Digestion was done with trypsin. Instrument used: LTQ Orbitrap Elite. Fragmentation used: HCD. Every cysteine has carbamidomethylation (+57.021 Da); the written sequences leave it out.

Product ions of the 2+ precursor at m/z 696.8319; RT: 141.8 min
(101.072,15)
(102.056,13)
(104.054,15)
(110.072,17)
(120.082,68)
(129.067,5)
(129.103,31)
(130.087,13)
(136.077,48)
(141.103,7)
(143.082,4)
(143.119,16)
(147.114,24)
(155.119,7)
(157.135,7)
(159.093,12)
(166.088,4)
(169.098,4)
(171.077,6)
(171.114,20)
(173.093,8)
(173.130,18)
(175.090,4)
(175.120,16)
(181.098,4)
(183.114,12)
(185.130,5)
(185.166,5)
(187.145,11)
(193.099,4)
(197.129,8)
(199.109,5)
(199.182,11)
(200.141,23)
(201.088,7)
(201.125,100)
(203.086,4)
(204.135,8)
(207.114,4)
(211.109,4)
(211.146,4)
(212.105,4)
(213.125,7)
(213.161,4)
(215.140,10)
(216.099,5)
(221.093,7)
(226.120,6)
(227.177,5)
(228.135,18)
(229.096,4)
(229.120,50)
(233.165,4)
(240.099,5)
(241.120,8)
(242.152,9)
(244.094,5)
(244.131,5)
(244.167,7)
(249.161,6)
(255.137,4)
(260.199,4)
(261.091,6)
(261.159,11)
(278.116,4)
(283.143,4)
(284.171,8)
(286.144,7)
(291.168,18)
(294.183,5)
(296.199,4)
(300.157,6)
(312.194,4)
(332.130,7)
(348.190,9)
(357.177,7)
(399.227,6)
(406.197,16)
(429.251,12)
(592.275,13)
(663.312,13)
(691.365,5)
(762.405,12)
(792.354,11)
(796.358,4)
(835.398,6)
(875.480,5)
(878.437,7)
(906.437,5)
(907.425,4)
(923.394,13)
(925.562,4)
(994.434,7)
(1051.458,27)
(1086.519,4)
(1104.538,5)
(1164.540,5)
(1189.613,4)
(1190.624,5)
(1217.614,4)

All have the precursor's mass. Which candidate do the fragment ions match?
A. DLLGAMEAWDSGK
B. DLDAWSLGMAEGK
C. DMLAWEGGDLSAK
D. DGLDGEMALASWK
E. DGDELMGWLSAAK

Option: A; peptide: DLLGAMEAWDSGK.

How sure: 0.99
Interpreted peaks: immonium E 102.056 | immonium M 104.054 | y(1)-H2O 129.103 | y(1)-NH3 130.087 | y(1) 147.114 | immonium W 159.093 | a(2) 201.125 | y(2) 204.135 | b(2)-H2O 211.109 | b(2) 229.120 | internal LGA 242.152 | y(3) 291.168 | internal AME 332.130 | b(4) 399.227 | y(4) 406.197 | y(5) 592.275 | y(6) 663.312 | y(7) 792.354 | y(8) 923.394 | y(9) 994.434 | y(10) 1051.458 | y(11) 1164.540